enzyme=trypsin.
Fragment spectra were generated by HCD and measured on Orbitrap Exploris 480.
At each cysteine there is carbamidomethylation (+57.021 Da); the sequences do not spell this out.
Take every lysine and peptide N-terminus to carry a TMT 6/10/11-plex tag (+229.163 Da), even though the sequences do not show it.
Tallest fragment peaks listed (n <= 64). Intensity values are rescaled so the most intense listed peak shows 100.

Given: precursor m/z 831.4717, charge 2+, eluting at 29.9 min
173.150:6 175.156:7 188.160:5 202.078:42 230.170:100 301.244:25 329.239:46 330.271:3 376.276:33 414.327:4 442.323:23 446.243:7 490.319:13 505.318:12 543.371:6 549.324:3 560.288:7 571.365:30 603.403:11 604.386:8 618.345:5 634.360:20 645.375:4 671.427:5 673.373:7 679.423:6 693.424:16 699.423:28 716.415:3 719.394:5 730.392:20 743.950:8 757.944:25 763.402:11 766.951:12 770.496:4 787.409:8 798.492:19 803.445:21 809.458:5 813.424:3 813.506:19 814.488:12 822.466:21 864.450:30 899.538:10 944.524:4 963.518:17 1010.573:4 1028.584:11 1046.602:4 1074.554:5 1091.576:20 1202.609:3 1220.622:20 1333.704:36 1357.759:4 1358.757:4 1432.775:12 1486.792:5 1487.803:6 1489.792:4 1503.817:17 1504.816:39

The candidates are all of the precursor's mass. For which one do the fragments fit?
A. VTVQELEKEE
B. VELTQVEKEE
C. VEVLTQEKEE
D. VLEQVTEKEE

D
The b and y ion matches total 8 for A, 10 for B, 9 for C and 16 for D.

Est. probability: 0.99
Fragment matches:
230.170 whole tag
329.239 b1
1333.704 y9
864.450 y5
571.365 b3
699.423 b4
757.944 b9++
301.244 a1
442.323 b2
822.466 precursor-H2O++
1220.622 y8
634.360 y3
1091.576 y7
798.492 b5
963.518 y6
693.424 b8++
1028.584 b7
763.402 y4
899.538 b6
543.371 a3
1074.554 y7-NH3
671.427 a4
770.496 a5
414.327 a2
1010.573 b7-H2O
1202.609 y8-H2O